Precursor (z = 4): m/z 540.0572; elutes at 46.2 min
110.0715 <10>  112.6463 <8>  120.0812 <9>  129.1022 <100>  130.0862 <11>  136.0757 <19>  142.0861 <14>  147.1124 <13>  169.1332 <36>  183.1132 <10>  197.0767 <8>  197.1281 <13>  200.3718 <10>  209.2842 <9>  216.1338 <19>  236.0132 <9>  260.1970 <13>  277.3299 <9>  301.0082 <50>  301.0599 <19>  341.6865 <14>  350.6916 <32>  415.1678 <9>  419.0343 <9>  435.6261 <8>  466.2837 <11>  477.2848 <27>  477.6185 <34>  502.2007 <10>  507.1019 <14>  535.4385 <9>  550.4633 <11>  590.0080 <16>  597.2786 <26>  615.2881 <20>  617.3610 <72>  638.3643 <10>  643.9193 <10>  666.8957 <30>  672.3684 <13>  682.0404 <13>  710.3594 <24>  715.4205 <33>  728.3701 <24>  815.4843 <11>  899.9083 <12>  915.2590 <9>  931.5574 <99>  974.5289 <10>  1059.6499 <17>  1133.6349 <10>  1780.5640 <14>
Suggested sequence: LNYHSLPVSSKPFQIK[Carboxymethyl]LK
P(correct): 70%
Precursor neutral mass: 2156.200 Da
Matched peaks:
imm(H) 110.0715
imm(F) 120.0812
y1-H2O 129.1022
y1-NH3 130.0862
imm(Y) 136.0757
y1 147.1124
PV-CO internal 169.1332
PV internal 197.1281
SK internal 216.1338
y2 260.1970
NYH internal 415.1678
y7++ 466.2837
y12+++ 477.2848
y12+++ isotope 477.6185
NYHS internal 502.2007
b5-H2O 597.2786
b5 615.2881
y10++ 617.3610
y11++ 666.8957
PFQIK[Carboxymethyl] internal 672.3684
y17+++ 682.0404
b6-H2O 710.3594
y12++ 715.4205
b6 728.3701
y14++ 815.4843
y7 931.5574
y8 1059.6499

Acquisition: The specimen is from Frankliniella sp. BIOUG14947-G11. Survey of lysine lactylation across the proteome of the western flower thrips, a vector of plant viruses. Whole thrips proteins were digested and lactylated peptides were enriched with an anti-lactyllysine antibody; there are no experimental groups. Digestion was done with trypsin. The spectra come from Q Exactive HF, and fragmentation was by HCD.